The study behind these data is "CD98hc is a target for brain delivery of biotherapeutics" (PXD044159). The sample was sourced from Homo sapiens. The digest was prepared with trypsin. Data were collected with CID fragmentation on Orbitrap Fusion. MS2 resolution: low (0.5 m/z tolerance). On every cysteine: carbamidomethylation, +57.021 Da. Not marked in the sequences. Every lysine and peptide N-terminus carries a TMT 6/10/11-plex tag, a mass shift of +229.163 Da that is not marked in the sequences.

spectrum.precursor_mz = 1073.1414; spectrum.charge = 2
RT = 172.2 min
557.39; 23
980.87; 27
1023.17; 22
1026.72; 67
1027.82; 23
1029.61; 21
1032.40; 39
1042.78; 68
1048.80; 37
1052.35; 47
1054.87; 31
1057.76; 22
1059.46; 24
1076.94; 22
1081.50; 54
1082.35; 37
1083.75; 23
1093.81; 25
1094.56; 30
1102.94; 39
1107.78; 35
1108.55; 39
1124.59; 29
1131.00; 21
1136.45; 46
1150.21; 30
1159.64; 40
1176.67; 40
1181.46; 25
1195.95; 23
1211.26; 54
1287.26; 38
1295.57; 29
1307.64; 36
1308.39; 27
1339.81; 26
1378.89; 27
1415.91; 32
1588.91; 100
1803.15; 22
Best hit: LLTPITTLTSEQ[Deamidated]IQK, probability 0.15 or LLTPITTLTSEQIQ[Deamidated]K, probability 0.15 or another sequence or form, probability 0.70
Precursor neutral mass: 2144.268 Da
Peak annotations (best match): y8 at 1176.67, y10 at 1378.89, y12 at 1588.91, y14 at 1803.15, b3 at 557.39